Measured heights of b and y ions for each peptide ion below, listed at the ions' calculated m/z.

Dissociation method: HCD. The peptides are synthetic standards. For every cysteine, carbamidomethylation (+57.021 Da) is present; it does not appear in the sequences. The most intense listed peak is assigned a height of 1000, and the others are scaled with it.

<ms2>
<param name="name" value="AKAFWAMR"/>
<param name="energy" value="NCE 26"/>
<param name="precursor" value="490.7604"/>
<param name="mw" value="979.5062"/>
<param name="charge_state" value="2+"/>
<mz>175.1190 200.1394 271.1765 306.1594 377.1966 418.2449 455.2418 563.2759 604.3242 710.3443 781.3814</mz>
<height>48 266 77 10 70 13 158 193 11 342 1000</height>
<ann>"y1" "b2" "b3" "y2" "y3" "b4" "y7++" "y4" "b5" "y5" "y6"</ann>
</ms2>

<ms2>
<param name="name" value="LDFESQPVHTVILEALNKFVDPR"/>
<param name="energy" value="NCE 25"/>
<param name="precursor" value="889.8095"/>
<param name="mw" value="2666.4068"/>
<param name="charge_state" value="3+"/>
<mz>175.1190 229.1183 272.1717 376.1867 387.1987 505.2293 530.3009 592.2613 633.3355 720.3199 840.4356 875.4734 876.4938 953.9991 974.5544 1038.5836 1082.0996 1091.5808 1141.1150 1146.6210 1198.6284</mz>
<height>9 12 1000 14 9 13 7 7 12 31 13 19 13 10 138 10 37 17 17 9 612</height>
<ann>"y1" "b2" "y2" "b3" "y3" "b4" "y9++" "b5" "y5" "b6" "b15++" "y7" "y15++" "b17++" "y17++" "y18++" "y19++" "b19++" "b20++" "y20++" "b21++"</ann>
</ms2>

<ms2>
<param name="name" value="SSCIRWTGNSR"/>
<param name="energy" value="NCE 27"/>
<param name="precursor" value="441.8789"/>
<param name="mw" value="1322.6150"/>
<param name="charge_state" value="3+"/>
<mz>175.0713 175.1190 217.1113 262.1510 267.6352 302.6472 335.1020 360.6748 376.1939 395.6869 433.2154 438.7254 446.2107 448.1860 495.2674 534.2631 575.2827 604.2872 618.7988 720.3423 790.3665 1062.4785</mz>
<height>90 12 1 7 4 10 11 3 16 4 110 138 3 1 349 47 1000 21 391 32 4 1</height>
<ann>"b2" "y1" "y4++" "y2" "y5++" "b5++" "b3" "y6++" "y3" "b6++" "y4" "y7++" "b7++" "b4" "y8++" "y5" "y9++" "b5" "y10++" "y6" "b6" "b9"</ann>
</ms2>

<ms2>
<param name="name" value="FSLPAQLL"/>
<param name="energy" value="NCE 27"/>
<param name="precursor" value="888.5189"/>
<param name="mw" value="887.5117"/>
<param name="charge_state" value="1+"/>
<mz>132.1019 235.1077 245.1860 348.1918 373.2445 444.2816 445.2445 516.2817 541.3344 644.3402 654.4185 757.4243</mz>
<height>17 5 4 11 57 7 15 29 1000 141 133 148</height>
<ann>"y1" "b2" "y2" "b3" "y3" "y4" "b4" "b5" "y5" "b6" "y6" "b7"</ann>
</ms2>

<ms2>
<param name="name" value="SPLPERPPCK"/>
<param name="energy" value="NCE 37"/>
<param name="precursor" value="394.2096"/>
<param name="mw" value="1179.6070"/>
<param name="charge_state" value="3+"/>
<mz>147.1128 185.0921 298.1761 307.1435 329.1787 393.7000 404.1962 442.2263 498.7684 501.2490 657.3501 786.3927 883.4454 996.5295</mz>
<height>191 382 32 119 28 25 153 1000 40 427 333 637 563 23</height>
<ann>"y1" "b2" "b3" "y2" "y5++" "y6++" "y3" "y7++" "y8++" "y4" "y5" "y6" "y7" "y8"</ann>
</ms2>

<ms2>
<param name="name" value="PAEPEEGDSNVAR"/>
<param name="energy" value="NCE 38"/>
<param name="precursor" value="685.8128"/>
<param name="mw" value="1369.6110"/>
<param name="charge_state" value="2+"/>
<mz>169.0972 175.1190 246.1561 298.1397 345.2245 395.1925 459.2674 524.2351 537.2465 546.2994 661.3264 718.3478 847.3904 976.4330 1073.4858 1202.5284 1273.5656</mz>
<height>1000 167 87 433 35 14 43 20 165 454 68 363 323 205 986 95 134</height>
<ann>"b2" "y1" "y2" "b3" "y3" "b4" "y4" "b5" "y10++" "y5" "y6" "y7" "y8" "y9" "y10" "y11" "y12"</ann>
</ms2>

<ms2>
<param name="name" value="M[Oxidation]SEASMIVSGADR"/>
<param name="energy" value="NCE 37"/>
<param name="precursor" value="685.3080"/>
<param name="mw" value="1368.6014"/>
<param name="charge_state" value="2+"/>
<mz>175.1190 235.0747 364.1173 418.2045 505.2365 604.3049 717.3890 848.4294 935.4615 1006.4986 1135.5413</mz>
<height>1000 651 445 182 480 843 577 432 833 604 203</height>
<ann>"y1" "b2" "b3" "y4" "y5" "y6" "y7" "y8" "y9" "y10" "y11"</ann>
</ms2>

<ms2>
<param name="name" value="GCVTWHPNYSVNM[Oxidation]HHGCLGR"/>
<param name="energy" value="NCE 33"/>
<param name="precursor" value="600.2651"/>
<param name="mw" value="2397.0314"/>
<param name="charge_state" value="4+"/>
<mz>175.1190 218.0594 317.1278 350.1714 418.7008 505.2551 549.2400 553.2489 562.2766 598.9352 642.2902 694.6442 699.3355 727.6671 780.8434 829.3698 836.3944 897.8992</mz>
<height>178 697 42 197 44 51 53 59 406 206 70 175 364 236 174 1000 169 46</height>
<ann>"y1" "b2" "b3" "y6++" "y7++" "y4" "y9++" "y14+++" "y5" "y15+++" "y11++" "y17+++" "y6" "y18+++" "y13++" "y14++" "y7" "y15++"</ann>
</ms2>

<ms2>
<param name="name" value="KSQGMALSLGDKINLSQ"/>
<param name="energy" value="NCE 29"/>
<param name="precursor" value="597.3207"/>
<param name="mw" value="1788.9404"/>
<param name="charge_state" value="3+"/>
<mz>147.0764 234.1084 402.2076 532.2548 603.2919 716.3760 722.3848 778.9269 803.4080 817.4414 822.4429 874.4629 916.4921 1088.5405</mz>
<height>1000 256 30 32 101 115 124 120 114 33 179 122 48 26</height>
<ann>"y1" "y2" "b8++" "b5" "b6" "b7" "b14++" "b15++" "b8" "y7" "b16++" "y8" "b9" "b11"</ann>
</ms2>

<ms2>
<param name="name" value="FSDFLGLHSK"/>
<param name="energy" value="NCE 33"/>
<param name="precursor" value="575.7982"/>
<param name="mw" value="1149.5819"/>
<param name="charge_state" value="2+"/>
<mz>147.1128 234.1448 235.1077 327.7003 350.1347 371.2037 401.2345 458.7480 484.2878 497.2031 502.2640 541.3093 610.2871 654.3933 667.3086 780.3926 801.4617 916.4887 1003.5208</mz>
<height>59 252 564 14 719 537 70 88 112 89 164 1000 19 608 14 12 379 585 477</height>
<ann>"y1" "y2" "b2" "y6++" "b3" "y3" "y7++" "y8++" "y4" "b4" "y9++" "y5" "b5" "y6" "b6" "b7" "y7" "y8" "y9"</ann>
</ms2>

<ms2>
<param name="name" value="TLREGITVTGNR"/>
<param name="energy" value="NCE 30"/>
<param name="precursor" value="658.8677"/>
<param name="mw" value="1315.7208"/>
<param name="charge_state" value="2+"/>
<mz>175.1190 215.1390 371.2401 447.2310 500.2827 546.2994 551.8018 608.3439 647.3471 771.4359 817.4526 870.5043 946.4952 971.5520 1142.6165</mz>
<height>1000 457 461 176 145 115 468 192 740 136 687 404 960 402 521</height>
<ann>"y1" "b2" "b3" "y4" "b4" "y5" "y10++" "y11++" "y6" "b7" "y8" "b8" "y9" "b9" "b11"</ann>
</ms2>